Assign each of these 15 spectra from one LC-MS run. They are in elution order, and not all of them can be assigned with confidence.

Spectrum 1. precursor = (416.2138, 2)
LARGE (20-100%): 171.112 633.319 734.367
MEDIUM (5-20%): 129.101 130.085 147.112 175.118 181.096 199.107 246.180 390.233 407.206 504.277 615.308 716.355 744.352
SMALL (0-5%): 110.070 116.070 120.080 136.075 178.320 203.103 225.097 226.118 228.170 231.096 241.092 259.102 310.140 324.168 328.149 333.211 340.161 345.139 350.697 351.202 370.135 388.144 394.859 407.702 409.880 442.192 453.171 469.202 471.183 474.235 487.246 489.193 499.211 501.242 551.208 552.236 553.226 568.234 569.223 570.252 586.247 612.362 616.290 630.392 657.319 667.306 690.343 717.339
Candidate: PTENGSVK
Estimated confidence: secure, 99%
Fragment matches: y1 (147.112), y2 (246.180), y3 (333.211), y4 (390.233), y5 (504.277), y6 (633.319), y7 (734.367), b2 (199.107), b3 (328.149), b4 (442.192), b5 (499.211), b6 (586.247), y1-H2O (129.101), y1-NH3 (130.085), y2-H2O (228.170), y5-NH3 (487.246), y6-H2O (615.308), y6-NH3 (616.290), y7-H2O (716.355), y7-NH3 (717.339), b2-H2O (181.096), b3-H2O (310.140), b6-H2O (568.234), b6-NH3 (569.223), b7-H2O (667.306), a2 (171.112), precursor-H2O^2 (407.206), precursor-NH3^2 (407.702), int TE-CO (203.103), int TE (231.096), int NGS-H2O (241.092), int NGS (259.102), int TEN (345.139), int ENGS (388.144)

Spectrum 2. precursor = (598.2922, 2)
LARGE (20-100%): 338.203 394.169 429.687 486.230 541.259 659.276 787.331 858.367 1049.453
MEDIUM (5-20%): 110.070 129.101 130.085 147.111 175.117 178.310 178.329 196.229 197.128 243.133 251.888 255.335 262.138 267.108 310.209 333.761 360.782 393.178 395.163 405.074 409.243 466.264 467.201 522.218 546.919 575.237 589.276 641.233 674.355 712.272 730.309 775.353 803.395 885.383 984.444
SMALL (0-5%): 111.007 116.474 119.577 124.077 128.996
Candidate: [-18.0106]-ELLAGAHEMDK
Estimated confidence: favoured, 75%
Alternatives: other, outside chance, 25%
Fragment matches: y1 (147.111), y2 (262.138), y3 (393.178), y4 (522.218), y5 (659.276), y6 (730.309), y7 (787.331), y7^2 (394.169), y8 (858.367), y8^2 (429.687), y9^2 (486.230), b3 (338.203), b4 (409.243), b5 (466.264), b7 (674.355), b8 (803.395), b10 (1049.453), y1-H2O (129.101), y1-NH3 (130.085), a2 (197.128), a3 (310.209), precursor-H2O^2 (589.276), int HE (267.108), int GAHE (395.163), Imm-H (110.070)

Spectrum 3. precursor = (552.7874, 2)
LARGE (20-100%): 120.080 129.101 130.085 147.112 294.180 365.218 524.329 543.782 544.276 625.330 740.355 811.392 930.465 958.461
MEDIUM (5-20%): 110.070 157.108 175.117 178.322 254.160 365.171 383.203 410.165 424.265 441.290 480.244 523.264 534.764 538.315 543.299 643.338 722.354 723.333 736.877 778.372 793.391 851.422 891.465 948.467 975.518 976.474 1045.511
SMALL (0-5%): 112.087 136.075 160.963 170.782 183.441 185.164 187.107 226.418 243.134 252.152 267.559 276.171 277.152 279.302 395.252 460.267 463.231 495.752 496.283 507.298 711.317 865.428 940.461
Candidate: RPELEN[+0.9840]AFK
Estimated confidence: secure, 99%
Fragment matches: y1 (147.112), y2 (294.180), y3 (365.218), y4 (480.244), y8 (948.467), b2 (254.160), b3 (383.203), b4 (496.283), b5 (625.330), b6 (740.355), b7 (811.392), b8 (958.461), y1-H2O (129.101), y1-NH3 (130.085), y2-H2O (276.171), y2-NH3 (277.152), b6-NH3 (723.333), a8 (930.465), precursor-H2O^2 (543.782), precursor-NH3^2 (544.276), int EL (243.134), Imm-R-NH3 (112.087), Imm-F (120.080)

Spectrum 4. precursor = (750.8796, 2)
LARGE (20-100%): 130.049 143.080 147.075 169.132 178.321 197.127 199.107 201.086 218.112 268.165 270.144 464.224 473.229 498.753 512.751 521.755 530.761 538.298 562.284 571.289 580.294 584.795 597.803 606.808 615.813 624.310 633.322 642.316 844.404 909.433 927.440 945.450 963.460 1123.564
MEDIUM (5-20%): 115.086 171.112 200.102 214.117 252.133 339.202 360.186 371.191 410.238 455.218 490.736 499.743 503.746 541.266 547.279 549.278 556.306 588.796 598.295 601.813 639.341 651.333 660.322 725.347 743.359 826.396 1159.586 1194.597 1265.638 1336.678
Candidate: TPATSTTT[-18.0106]TTPVAAAQ
Estimated confidence: uncertain, 40%
Alternatives: TPATST[-18.0106]TTTTPVAAAQ, outside chance, 15%; TPATSTT[-18.0106]TTTPVAAAQ, outside chance, 15%; TPATSTTTT[-18.0106]TPVAAAQ, outside chance, 10%; other, outside chance, 20%
Fragment matches (first sequence): y1 (147.075), y2 (218.112), y4 (360.186), y6 (556.306), b2 (199.107), b3 (270.144), b4 (371.191), b7 (660.322), b8 (743.359), b9 (844.404), b10 (945.450), y1-NH3 (130.049), y2-H2O (200.102), y2-NH3 (201.086), y7-H2O (639.341), b3-H2O (252.133), b6-H2O (541.266), b8-H2O (725.347), b9-H2O (826.396), b10-H2O (927.440), b12-H2O (1123.564), b13-H2O (1194.597), b14-H2O (1265.638), b15-H2O (1336.678), a2 (171.112), int AAA (214.117), int PVA (268.165), int PVAA (339.202), int PVAAA (410.238)

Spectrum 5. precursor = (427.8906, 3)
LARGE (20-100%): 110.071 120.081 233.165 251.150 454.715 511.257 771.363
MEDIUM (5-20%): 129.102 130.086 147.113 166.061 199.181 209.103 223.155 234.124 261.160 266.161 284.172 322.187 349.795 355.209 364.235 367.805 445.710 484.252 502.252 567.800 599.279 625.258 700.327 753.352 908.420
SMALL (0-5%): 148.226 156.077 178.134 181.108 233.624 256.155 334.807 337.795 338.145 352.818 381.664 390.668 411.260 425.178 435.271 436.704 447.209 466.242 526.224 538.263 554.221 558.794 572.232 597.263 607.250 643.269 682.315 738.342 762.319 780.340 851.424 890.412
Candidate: FIIHATDEAHK
Estimated confidence: secure, 99%
Fragment matches: y1 (147.113), y2 (284.172), y3 (355.209), y4 (484.252), y5 (599.279), y6 (700.327), y7 (771.363), y8 (908.420), y8^2 (454.715), y9^2 (511.257), y10^2 (567.800), b2 (261.160), b4^2 (256.155), y1-H2O (129.102), y1-NH3 (130.086), y2-H2O (266.161), y4-H2O (466.242), y4-H2O^2 (233.624), y6-H2O (682.315), y7-H2O (753.352), y8-H2O (890.412), y8-H2O^2 (445.710), y9-H2O^2 (502.252), y10-H2O^2 (558.794), a2 (233.165), int HA-CO (181.108), int HA (209.103), int IH-CO (223.155), int IH (251.150), int IHA (322.187), int EAH (338.145), int IIH (364.235), int HATD (425.178), int IIHA (435.271), Imm-H (110.071), Imm-F (120.081)

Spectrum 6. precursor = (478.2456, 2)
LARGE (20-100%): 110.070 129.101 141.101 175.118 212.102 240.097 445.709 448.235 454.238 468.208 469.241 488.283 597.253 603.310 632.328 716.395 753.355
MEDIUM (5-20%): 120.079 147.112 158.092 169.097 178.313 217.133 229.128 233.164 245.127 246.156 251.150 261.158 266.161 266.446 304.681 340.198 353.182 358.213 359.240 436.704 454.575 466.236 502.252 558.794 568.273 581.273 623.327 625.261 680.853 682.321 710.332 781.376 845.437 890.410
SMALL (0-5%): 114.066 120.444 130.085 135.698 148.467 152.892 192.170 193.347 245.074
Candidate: QE[-18.0106]LDELAR
Estimated confidence: favoured, 75%
Alternatives: other, outside chance, 25%
Fragment matches: y1 (175.118), y2 (246.156), y3 (359.240), y4 (488.283), y5 (603.310), y6 (716.395), b2 (240.097), b3 (353.182), b4 (468.208), b5 (597.253), b6 (710.332), b7 (781.376), y1-NH3 (158.092), y2-NH3 (229.128), a2 (212.102), precursor-H2O^2 (469.241)

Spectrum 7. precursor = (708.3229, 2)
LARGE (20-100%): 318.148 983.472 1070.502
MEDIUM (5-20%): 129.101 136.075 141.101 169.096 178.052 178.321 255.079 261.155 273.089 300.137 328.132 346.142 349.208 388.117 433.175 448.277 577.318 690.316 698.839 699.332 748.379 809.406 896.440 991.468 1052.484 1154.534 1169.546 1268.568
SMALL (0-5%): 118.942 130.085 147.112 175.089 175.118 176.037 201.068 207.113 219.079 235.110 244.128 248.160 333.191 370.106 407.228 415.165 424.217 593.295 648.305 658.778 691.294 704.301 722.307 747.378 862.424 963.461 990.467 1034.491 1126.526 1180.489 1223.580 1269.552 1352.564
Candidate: C[+125.0477]VSSSTM[+15.9949]EVTTK at M+2
Estimated confidence: probable, 85%
Alternatives: other, outside chance, 15%
Fragment matches: y1 (147.112), y2 (248.160), y3 (349.208), y4 (448.277), y5 (577.318), y11^2 (593.295), b2 (328.132), b3 (415.165), y1-H2O (129.101), y1-NH3 (130.085), a1 (201.068), a2 (300.137)

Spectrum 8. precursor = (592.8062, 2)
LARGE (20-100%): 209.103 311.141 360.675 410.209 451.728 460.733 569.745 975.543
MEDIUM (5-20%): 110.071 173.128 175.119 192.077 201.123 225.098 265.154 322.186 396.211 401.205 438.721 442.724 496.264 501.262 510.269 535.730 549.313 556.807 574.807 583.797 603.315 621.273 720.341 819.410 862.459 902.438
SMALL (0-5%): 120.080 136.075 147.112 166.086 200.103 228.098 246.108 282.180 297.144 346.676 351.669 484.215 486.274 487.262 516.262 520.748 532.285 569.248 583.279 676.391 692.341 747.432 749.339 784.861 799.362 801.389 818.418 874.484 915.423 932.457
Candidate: HSTTGHVVTVF
Estimated confidence: secure, 99%
Fragment matches: y1 (166.086), y2 (265.154), b2 (225.098), b5 (484.215), b6 (621.273), b6^2 (311.141), b7 (720.341), b7^2 (360.675), b8 (819.410), b8^2 (410.209), b9^2 (460.733), b10^2 (510.269), b7-H2O^2 (351.669), b8-H2O^2 (401.205), b9-H2O^2 (451.728), b10-H2O^2 (501.262), precursor-H2O^2 (583.797), int VT-CO (173.128), int VT (201.123), Imm-H (110.071), Imm-F (120.080)

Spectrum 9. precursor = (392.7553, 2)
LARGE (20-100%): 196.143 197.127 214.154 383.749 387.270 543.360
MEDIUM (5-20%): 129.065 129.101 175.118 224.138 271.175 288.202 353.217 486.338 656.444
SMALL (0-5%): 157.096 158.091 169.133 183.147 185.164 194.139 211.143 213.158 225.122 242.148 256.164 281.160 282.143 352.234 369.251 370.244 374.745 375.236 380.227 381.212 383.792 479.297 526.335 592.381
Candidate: QIGVVLR
Estimated confidence: secure, 99%
Fragment matches: y1 (175.118), y2 (288.202), y3 (387.270), y4 (486.338), y5 (543.360), y6 (656.444), b2 (242.148), y1-NH3 (158.091), y3-NH3 (370.244), y5-NH3 (526.335), b2-H2O (224.138), b2-NH3 (225.122), b3-H2O (281.160), b3-NH3 (282.143), b4-H2O (380.227), b4-NH3 (381.212), b5-H2O (479.297), b6-H2O (592.381), a2 (214.154), a3 (271.175), precursor-H2O^2 (383.749), int GV-CO (129.101), int GV (157.096), int VL-CO (185.164), int VL (213.158), int GVV (256.164), int IGVV (369.251)

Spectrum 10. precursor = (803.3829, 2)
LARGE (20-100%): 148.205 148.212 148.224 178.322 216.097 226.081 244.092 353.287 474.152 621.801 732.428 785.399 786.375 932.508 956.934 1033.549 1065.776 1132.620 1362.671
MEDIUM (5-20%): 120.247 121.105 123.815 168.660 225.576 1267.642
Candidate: NEDDVTEAIQSGSIK
Estimated confidence: probable, 90%
Fragment matches: y7 (732.428), y9 (932.508), y10 (1033.549), y11 (1132.620), y13 (1362.671), b2 (244.092), b4 (474.152), b2-H2O (226.081), a2 (216.097)

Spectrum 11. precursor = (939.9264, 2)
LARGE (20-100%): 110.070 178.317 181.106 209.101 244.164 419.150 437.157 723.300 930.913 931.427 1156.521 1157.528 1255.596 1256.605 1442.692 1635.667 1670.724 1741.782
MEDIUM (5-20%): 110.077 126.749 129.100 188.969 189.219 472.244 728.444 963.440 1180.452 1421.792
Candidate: HAC[+125.0477]WVC[+125.0477]GTAVQNNPK at M+1
Estimated confidence: probable, 90%
Fragment matches: y2 (244.164), y4 (472.244), y10 (1156.521), y11 (1255.596), b2 (209.101), b3 (437.157), y1-H2O (129.100), b3-H2O (419.150), a2 (181.106), precursor-NH3^2 (930.913), Imm-H (110.070), y10 M+1 (1157.528), y11 M+1 (1256.605)

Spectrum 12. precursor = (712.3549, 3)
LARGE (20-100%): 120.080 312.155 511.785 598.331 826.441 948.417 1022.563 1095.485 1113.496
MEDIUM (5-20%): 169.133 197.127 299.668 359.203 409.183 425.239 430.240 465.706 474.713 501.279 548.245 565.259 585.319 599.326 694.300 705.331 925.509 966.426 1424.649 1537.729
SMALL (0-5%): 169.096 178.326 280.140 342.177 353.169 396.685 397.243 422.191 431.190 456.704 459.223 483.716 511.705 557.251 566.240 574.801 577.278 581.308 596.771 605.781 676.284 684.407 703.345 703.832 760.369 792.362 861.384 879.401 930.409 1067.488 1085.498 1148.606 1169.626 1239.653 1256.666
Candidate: AAHEPAQSSSFPVDLPAAPSR
Estimated confidence: secure, 99%
Fragment matches: y3 (359.203), y4 (430.240), y5 (501.279), y6 (598.331), y6^2 (299.668), y8 (826.441), y9 (925.509), y10 (1022.563), y10^2 (511.785), y11 (1169.626), y11^2 (585.319), y12 (1256.666), b3 (280.140), b4 (409.183), b6 (577.278), b7 (705.331), b7^2 (353.169), b8 (792.362), b8^2 (396.685), b9 (879.401), b10 (966.426), b10^2 (483.716), b11 (1113.496), b11^2 (557.251), b12^2 (605.781), b14 (1424.649), b15 (1537.729), y3-NH3 (342.177), y6-NH3 (581.308), b9-H2O (861.384), b10-H2O (948.417), b10-H2O^2 (474.713), b11-H2O (1095.485), b11-H2O^2 (548.245), b12-H2O^2 (596.771), b15-H2O^2 (760.369), a11 (1085.498), int PA (169.096), int PV-CO (169.133), int PV (197.127), int PVD (312.155), int PVDL (425.239), int FPVD (459.223), Imm-F (120.080)

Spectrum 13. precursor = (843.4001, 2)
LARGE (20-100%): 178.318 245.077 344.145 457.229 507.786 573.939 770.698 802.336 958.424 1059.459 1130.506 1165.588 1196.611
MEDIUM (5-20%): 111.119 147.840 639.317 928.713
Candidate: EDVIVATGVGQHQM[+15.9949]W
Estimated confidence: favoured, 70%
Alternatives: EDVIVATGVGQHQMW[+15.9949], outside chance, 15%; EDVIVATGVGQH[+15.9949]QMW, outside chance, 10%
Fragment matches (first sequence): y6 (802.336), y8 (958.424), y9 (1059.459), y10 (1130.506), b2 (245.077), b3 (344.145), b4 (457.229)

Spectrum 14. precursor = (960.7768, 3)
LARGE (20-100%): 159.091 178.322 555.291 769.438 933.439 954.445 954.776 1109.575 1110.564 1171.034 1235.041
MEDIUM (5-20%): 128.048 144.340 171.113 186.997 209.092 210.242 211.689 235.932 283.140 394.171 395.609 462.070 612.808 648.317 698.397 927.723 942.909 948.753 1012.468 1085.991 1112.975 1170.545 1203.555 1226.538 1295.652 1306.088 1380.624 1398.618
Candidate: QPGQEGLM[+15.9949]C[+125.0477]EALWADPQDAPGRGPSK at M+1
Estimated confidence: favoured, 75%
Alternatives: QPGQEGLMC[+125.0477]EALW[+15.9949]ADPQDAPGRGPSK at M+1, outside chance, 10%
Fragment matches (first sequence): y7 (698.397), y8 (769.438), y11 (1109.575), y11^2 (555.291), y12^2 (612.808), y13 (1295.652), y13^2 (648.317), y21^2 (1170.545), y22^2 (1235.041), b3 (283.140), b12 (1398.618), y22-NH3^2 (1226.538), b2-NH3 (209.092), b4-NH3 (394.171), precursor-H2O^3 (954.445), precursor-NH3^3 (954.776), int GL (171.113), Imm-W (159.091)

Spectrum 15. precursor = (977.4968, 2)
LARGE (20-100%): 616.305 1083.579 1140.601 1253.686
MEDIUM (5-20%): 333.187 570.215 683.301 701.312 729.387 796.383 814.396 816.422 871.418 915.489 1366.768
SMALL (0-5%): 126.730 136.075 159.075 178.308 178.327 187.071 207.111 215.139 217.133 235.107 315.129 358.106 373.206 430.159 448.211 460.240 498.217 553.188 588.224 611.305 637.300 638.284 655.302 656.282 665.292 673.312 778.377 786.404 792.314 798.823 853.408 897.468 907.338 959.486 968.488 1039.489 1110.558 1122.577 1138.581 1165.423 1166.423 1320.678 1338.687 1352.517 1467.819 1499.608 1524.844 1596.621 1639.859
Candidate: N[+0.9840]AQDGTLLGPAVSLPADTGR
Estimated confidence: secure, 99%
Fragment matches: y3 (333.187), y4 (448.211), y6 (616.305), y7 (729.387), y8 (816.422), y9 (915.489), y11 (1083.579), y12 (1140.601), y13 (1253.686), y14 (1366.768), y15 (1467.819), y16 (1524.844), y17 (1639.859), b2 (187.071), b3 (315.129), b4 (430.159), b6 (588.224), b7 (701.312), b8 (814.396), b9 (871.418), b11 (1039.489), b12 (1138.581), b14 (1338.687), y9-H2O (897.468), y12-H2O (1122.577), b6-H2O (570.215), b7-H2O (683.301), b8-H2O (796.383), b9-H2O (853.408), b14-H2O (1320.678), a2 (159.075), a7 (673.312), a8 (786.404), precursor-H2O^2 (968.488), int TL (215.139)

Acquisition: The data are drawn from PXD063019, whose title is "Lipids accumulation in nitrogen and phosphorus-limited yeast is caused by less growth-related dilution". Organisms in this study: Yarrowia lipolytica and Rhodotorula toruloides. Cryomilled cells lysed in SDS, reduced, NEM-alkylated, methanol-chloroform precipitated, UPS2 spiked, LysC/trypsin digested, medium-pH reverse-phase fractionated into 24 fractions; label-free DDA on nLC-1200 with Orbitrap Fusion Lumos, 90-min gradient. Recorded for this sample: strain: IFO0880; material: cells; method: label-free data-dependent acquisition, Orbitrap Fusion Lumos. Cleavage enzyme: trypsin. Note that fragmentation was by HCD.